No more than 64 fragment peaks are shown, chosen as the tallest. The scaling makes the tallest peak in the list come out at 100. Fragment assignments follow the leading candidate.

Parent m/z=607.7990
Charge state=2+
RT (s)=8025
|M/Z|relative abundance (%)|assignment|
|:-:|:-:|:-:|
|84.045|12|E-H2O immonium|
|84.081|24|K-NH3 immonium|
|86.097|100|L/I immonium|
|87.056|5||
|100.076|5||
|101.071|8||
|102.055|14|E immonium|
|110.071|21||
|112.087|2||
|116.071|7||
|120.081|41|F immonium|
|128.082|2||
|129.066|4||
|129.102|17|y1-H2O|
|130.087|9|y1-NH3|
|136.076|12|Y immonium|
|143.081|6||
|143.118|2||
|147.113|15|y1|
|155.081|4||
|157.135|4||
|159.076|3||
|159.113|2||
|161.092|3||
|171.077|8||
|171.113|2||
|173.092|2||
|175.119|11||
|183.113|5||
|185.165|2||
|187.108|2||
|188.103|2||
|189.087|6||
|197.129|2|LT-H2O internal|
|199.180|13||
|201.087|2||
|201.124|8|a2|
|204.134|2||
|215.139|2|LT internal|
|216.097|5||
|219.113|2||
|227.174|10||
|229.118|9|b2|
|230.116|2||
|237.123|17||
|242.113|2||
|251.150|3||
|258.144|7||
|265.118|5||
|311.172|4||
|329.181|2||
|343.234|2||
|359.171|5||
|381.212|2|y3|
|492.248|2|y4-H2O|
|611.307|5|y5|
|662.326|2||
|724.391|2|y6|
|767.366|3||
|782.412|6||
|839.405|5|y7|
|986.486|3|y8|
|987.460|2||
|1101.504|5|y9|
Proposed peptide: IDFDLTEYAK
How sure: 99%
PTMs: none
Molecular formula: C56H83N11O19
Monoisotopic mass: 1213.5867 Da
Precursor mass error: -2.7 ppm
Explained intensity: 57%
Cleavages seen: 7 of 9

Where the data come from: The sample analysed here came from Taeniopygia guttata. Recorded for this sample: run type: fraction series; extract: RIPA buffer protein extract, SDS-PAGE in-gel tryptic digest. Protein cleavage by trypsin. MS instrument: Q Exactive | fragmentation: HCD.